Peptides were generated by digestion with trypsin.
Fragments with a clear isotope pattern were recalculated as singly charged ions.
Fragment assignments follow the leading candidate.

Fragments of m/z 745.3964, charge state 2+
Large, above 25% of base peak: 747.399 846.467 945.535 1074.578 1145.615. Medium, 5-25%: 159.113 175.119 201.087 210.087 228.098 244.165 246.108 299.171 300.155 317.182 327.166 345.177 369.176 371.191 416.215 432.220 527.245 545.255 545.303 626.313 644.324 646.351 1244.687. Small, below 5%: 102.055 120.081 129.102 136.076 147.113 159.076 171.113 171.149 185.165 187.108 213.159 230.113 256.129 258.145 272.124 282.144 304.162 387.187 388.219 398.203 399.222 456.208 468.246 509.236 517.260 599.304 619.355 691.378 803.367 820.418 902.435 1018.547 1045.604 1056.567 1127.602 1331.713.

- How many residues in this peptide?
  Length: 14 residues.

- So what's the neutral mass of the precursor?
  1488.778 Da, calculated as (m/z − 1.00728) × 2.

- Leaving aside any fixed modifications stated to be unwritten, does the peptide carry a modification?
  Yes. The peptide carries the following: deamidation on Q6.

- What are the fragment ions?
  846.467: y7 | 1145.615: y10 | 1074.578: y9 | 747.399: y6 | 945.535: y8 | 646.351: y5 | 228.098: b3-H2O | 327.166: b4-H2O | 345.177: b4 | 545.303: y4 | 175.119: y1 | 432.220: y3 | 527.245: b6-H2O | 300.155: VAQ(deam) internal | 317.182: a4 | 644.324: b7 | 626.313: b7-H2O | 545.255: b6 | 159.113: SV-CO internal | 246.108: b3 | 1244.687: y11 | 201.087: AQ(deam) internal | 416.215: b5 | 371.191: LQE internal | 398.203: b5-H2O | 387.187: SVAQ(deam) internal | 159.076: b2 | 258.145: SVA internal | 1127.602: y10-H2O | 388.219: a5 | 517.260: a6 | 187.108: SV internal | 304.162: y2 | 1056.567: y9-H2O | 1331.713: y12 | 399.222: VAQ(deam)V internal | 102.055: immonium E | 171.113: VA internal

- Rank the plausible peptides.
  ASSVAQ(deam)VVTTLQER - almost certain